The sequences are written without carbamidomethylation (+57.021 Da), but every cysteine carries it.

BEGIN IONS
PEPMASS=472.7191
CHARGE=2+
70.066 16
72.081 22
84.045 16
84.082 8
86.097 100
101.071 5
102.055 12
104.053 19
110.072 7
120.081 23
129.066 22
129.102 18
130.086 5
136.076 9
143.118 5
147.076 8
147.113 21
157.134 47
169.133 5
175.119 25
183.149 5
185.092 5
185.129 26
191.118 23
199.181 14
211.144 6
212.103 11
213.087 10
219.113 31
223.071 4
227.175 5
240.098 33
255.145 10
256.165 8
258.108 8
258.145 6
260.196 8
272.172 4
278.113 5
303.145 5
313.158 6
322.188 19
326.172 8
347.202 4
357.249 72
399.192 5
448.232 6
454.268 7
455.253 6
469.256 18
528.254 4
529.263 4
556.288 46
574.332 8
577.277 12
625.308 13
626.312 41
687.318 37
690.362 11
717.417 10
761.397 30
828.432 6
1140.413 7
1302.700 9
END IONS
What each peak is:
immonium E-H2O 84.045
immonium Q 101.071
a1+ 102.055
immonium M 104.053
immonium F 120.081
y1+ 175.119
b2-H2O+ 240.098
b2+ 258.108
y2+ 322.188
y6-H2O++ 399.192
y3+ 469.256
y4+ 556.288
Candidate: EQMSFFR
Conf.: almost certain
Also possible: none
Error: +1.5 ppm; Share of listed intensity explained: 23%; Bond coverage: 5 of 6; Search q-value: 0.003; Measured neutral mass: 943.424 Da; Order not fixed by the main ion series: E1-Q2

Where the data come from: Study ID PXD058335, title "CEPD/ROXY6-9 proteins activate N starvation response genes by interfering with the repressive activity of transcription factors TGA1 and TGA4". Taxon: Arabidopsis thaliana. Recorded for this sample: strain: Col-0; material: root; treatment: biotin 150 µM, 1 h; extract: streptavidin pull-down of biotinylated proteins. The peptides result from digestion with trypsin. Run on Q Exactive HF. Charge deconvolution was applied to those fragments whose charge was readable.